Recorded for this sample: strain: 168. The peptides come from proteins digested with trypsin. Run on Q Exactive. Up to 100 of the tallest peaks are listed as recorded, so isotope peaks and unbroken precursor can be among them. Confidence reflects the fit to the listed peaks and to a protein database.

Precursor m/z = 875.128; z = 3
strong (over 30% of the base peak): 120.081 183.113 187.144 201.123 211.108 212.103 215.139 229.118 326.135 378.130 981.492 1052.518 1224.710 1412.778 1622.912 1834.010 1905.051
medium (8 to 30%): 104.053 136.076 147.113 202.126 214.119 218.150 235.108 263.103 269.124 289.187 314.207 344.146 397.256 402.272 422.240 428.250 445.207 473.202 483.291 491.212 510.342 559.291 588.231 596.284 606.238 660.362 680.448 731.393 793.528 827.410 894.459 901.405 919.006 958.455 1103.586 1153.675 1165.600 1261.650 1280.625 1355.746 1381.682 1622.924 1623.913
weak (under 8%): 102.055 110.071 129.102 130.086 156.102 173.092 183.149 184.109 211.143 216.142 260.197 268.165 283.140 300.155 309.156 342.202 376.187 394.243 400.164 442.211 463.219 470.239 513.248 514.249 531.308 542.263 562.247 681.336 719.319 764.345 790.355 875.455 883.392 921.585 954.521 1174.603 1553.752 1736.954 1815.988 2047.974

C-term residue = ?
It is lysine (K).

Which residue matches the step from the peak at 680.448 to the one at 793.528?
They sit 113.080 apart, and that matches leucine or isoleucine (L/I) (residue mass 113.084).

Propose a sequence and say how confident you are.
EVDFDIAPNPLGMATMQLGILHLK [99%]

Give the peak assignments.
  147.113 y(1)
  260.197 y(2)
  397.256 y(3)
  510.342 y(4)
  680.448 y(6)
  793.528 y(7)
  921.585 y(8)
  1153.675 y(10)
  1224.710 y(11)
  1355.746 y(12)
  1412.778 y(13)
  1622.912 y(15)
  1736.954 y(16)
  1834.010 y(17)
  1905.051 y(18)
  229.118 b(2)
  344.146 b(3)
  491.212 b(4)
  606.238 b(5)
  719.319 b(6)
  790.355 b(7)
  129.102 y(1)-H2O
  130.086 y(1)-NH3
  1815.988 y(17)-H2O
  211.108 b(2)-H2O
  326.135 b(3)-H2O
  473.202 b(4)-H2O
  588.231 b(5)-H2O
  1553.752 b(15)-H2O
  102.055 a(1)
  201.123 a(2)
  463.219 a(4)
  173.092 internal AT
  183.149 internal PL-CO
  184.109 internal PN-CO
  211.143 internal PL
  212.103 internal PN
  235.108 internal DF-CO
  263.103 internal DF
  268.165 internal PLG
  283.140 internal APN
  300.155 internal DIA
  309.156 internal PNP
  376.187 internal FDI
  378.130 internal DFD
  422.240 internal PNPL
  104.053 imm. M
  110.071 imm. H
  120.081 imm. F
  202.126 a(2) M+1
  1623.913 y(15) M+1

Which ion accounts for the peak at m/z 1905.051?
m/z 1905.051 is assigned as y(18), that is, the last 18 residues (APNPLGMATMQLGILHLK), charge 1+.